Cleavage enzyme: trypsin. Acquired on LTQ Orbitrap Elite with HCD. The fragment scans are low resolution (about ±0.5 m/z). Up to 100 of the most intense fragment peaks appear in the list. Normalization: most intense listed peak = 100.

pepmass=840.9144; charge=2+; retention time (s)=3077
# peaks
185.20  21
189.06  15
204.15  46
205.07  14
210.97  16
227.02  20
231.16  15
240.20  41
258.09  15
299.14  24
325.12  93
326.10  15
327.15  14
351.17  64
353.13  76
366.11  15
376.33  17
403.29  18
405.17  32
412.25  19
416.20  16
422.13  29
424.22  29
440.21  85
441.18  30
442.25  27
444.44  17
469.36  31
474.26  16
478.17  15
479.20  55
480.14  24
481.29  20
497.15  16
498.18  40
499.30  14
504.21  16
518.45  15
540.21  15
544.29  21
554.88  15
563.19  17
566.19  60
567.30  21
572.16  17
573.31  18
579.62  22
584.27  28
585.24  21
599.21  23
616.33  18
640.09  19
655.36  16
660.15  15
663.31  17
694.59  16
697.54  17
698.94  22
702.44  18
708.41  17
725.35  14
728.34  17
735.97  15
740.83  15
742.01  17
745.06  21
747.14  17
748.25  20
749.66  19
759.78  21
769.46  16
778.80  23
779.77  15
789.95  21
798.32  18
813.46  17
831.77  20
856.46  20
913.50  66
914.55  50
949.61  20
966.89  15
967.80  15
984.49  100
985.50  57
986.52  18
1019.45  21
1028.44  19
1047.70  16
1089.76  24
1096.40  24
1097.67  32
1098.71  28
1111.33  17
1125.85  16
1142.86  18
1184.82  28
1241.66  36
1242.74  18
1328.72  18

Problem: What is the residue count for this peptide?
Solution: 18 amino acid residues.

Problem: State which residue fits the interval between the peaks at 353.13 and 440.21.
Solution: The residue matching the gap of 87.08 is serine (S), residue mass 87.03.

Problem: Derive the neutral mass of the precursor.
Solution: That works out to 1679.814 Da: (m/z − 1.00728) × 2.

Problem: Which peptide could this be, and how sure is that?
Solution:
  (pyro)-QAGLSGSIAGGAETFFGK (high)

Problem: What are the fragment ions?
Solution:
m/z 204.15: y2
m/z 240.20: b3
m/z 351.17: y3
m/z 353.13: b4
m/z 412.25: a5
m/z 422.13: b5-H2O
m/z 440.21: b5
m/z 441.18: b5 M+1
m/z 479.20: b6-H2O
m/z 497.15: b6
m/z 498.18: y4
m/z 499.30: y4 M+1
m/z 566.19: b7-H2O
m/z 584.27: b7
m/z 599.21: y5
m/z 728.34: y6
m/z 856.46: y8
m/z 913.50: y9
m/z 984.49: y10
m/z 985.50: y10 M+1
m/z 1097.67: y11
m/z 1098.71: y11 M+1
m/z 1241.66: y13
m/z 1242.74: y13 M+1
m/z 1328.72: y14